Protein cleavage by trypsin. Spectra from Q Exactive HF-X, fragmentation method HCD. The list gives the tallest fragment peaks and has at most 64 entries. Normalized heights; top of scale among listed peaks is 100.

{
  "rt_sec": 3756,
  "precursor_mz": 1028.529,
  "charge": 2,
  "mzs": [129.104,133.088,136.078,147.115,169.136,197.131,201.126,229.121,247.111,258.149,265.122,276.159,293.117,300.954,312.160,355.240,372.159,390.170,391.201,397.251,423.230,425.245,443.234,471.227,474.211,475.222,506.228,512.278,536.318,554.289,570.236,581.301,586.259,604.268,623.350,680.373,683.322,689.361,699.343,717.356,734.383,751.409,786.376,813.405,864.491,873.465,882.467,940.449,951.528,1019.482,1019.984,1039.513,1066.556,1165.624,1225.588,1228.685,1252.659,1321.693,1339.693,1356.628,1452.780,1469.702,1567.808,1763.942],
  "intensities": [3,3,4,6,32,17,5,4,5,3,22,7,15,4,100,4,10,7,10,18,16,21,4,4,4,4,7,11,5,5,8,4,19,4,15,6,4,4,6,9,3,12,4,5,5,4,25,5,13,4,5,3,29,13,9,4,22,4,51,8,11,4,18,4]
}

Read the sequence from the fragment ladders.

For the precursor at m/z 1028.529 in charge state 2+, the neutral mass is 2055.043 Da.

y ladder as read from the C-terminus, with water plus a proton (19.018) as the base:
y1 147.115: +128.097 = K
y2 276.159: +129.044 = E
y3 423.230: +147.071 = F
y4 536.318: +113.088 = L/I
y5 623.350: +87.032 = S
y6 751.409: +128.059 = Q
y7 864.491: +113.082 = L/I
y8 951.528: +87.037 = S
y9 1066.556: +115.028 = D
y10 1165.624: +99.068 = V
y11 1252.659: +87.035 = S
y12 1339.693: +87.034 = S
y13 1452.780: +113.087 = L/I
y14 1567.808: +115.028 = D
y16 1763.942: +196.134 = a gap, perhaps P + V
From the final y ion to the full peptide (MH+): 292.11 = a gap, perhaps E + Y

b series, N-terminal end first, starting from the mass of a proton (1.007):
b2 293.117: +292.110 = a gap, perhaps E + Y
b3 390.170: +97.053 = P
b5 604.268: +214.098 = a gap, perhaps D + V
b6 717.356: +113.088 = L/I

Across the two ladders, b 390.170 to the complement of y 1567.808: 99.08 = V

Together the steps give <gap 292.110>PVDLSSVDSLQSLFEK, with each open stretch written as its mass. Mass does not tell L from I, so L stands for either.

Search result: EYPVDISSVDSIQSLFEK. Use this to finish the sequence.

- EY: calculated 292.106, observed 292.110
Peptide mass: 2055.005 Da (calculated).

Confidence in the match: 0.99
Labelled peaks: y1-H2O 129.104 | imm(Y) 136.078 | y1 147.115 | int PV-CO 169.136 | int PV 197.131 | int IS 201.126 | int DI 229.121 | y2-H2O 258.149 | a2 265.122 | y2 276.159 | b2 293.117 | int PVD 312.160 | b3-H2O 372.159 | b3 390.170 | y3 423.230 | int PVDI 425.245 | b4-H2O 471.227 | int YPVD 475.222 | int PVDIS 512.278 | y4 536.318 | b5-H2O 586.259 | b5 604.268 | y5 623.350 | a6 689.361 | b6-H2O 699.343 | b6 717.356 | y6-NH3 734.383 | y6 751.409 | b7-H2O 786.376 | y7 864.491 | y16-H2O^2+ 873.465 | y16^2+ 882.467 | y8 951.528 | y9 1066.556 | y10 1165.624 | y11 1252.659 | y12-H2O 1321.693 | y12 1339.693 | y13 1452.780 | y14 1567.808 | y16 1763.942